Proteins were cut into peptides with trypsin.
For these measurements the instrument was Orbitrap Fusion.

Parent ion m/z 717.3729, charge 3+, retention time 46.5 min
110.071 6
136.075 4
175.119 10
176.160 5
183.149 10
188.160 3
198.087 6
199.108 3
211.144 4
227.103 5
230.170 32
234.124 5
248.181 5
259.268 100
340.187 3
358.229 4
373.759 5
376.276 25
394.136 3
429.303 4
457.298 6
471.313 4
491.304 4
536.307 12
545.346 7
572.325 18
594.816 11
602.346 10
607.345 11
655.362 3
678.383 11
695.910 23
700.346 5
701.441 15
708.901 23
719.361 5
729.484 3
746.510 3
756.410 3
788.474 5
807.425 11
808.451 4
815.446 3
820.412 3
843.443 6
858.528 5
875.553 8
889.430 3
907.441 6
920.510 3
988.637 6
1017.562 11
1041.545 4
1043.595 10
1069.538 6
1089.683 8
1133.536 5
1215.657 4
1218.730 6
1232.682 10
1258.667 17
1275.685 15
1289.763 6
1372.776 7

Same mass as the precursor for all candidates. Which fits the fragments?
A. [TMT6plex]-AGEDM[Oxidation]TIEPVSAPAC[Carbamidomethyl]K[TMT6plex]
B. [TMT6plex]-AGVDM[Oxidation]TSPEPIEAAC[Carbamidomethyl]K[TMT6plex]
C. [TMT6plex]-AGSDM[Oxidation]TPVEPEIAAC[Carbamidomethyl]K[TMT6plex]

The answer is B.

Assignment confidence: 90%
Explained peaks: 376.276 y1 +K[TMT6plex] | 536.307 y2 +C[Carbamidomethyl] | 607.345 y3 +A | 678.383 y4 +A | 807.425 y5 +E | 920.510 y6 +I | 1017.562 y7 +P | 358.229 b2 +[TMT6plex]-AG | 457.298 b3 +V | 572.325 b4 +D | 719.361 b5 +M[Oxidation] | 820.412 b6 +T | 907.441 b7 +S | 1133.536 b9 +PE | 655.362 b5-CH4SO | 756.410 b6-CH4SO | 843.443 b7-CH4SO | 889.430 b7-H2O | 1069.538 b9-CH4SO | 429.303 a3 | 340.187 int EPI | 230.170 cleaved tag